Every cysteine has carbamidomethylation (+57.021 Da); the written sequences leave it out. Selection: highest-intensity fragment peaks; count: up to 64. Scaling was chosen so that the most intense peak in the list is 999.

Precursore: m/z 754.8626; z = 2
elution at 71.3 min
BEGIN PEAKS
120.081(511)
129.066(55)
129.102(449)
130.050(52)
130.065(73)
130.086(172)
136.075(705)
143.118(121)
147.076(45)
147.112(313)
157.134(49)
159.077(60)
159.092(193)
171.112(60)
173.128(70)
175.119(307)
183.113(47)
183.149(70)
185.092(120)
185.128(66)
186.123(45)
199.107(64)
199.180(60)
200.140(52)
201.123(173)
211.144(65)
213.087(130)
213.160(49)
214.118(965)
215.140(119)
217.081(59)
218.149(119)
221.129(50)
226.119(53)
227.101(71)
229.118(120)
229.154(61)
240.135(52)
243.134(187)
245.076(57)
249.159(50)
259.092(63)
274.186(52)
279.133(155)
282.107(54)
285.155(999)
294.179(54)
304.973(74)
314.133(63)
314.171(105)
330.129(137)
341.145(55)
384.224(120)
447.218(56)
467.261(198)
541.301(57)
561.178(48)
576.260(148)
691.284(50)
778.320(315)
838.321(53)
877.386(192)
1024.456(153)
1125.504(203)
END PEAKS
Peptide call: [Carbamyl]-GLAVTFVSDENDAK (confidence 0.90)
Mods: carbamylation on the N-terminus; Calculated monoisotopic mass: 1507.7155 Da; Mass error: -3.2 ppm; Share of listed intensity explained: 59%; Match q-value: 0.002; From protein: ATP-dependent RNA helicase DDX39A (Ddx39a, Q8VDW0)
Labelled peaks: 147.112 [y1], 218.149 [y2], 447.218 [y4], 576.260 [y5], 691.284 [y6], 778.320 [y7], 877.386 [y8], 1024.456 [y9], 1125.504 [y10], 214.118 [b2], 285.155 [b3], 384.224 [b4], 129.102 [y1-H2O], 130.086 [y1-NH3], 200.140 [y2-H2O], 201.123 [y2-NH3], 467.261 [b5-H2O], 186.123 [a2], 143.118 [int AV-CO], 157.134 [int LA-CO], 171.112 [int AV], 185.128 [int LA], 217.081 [int DE-CO], 245.076 [int DE], 120.081 [F immonium]

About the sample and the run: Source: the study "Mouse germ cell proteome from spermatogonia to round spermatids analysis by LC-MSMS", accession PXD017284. The sample analysed here came from Mus musculus. Sample details: material: male germ cells; fraction: fraction 1. For digestion, trypsin was used. Recorded with HCD fragmentation (instrument: Q Exactive HF).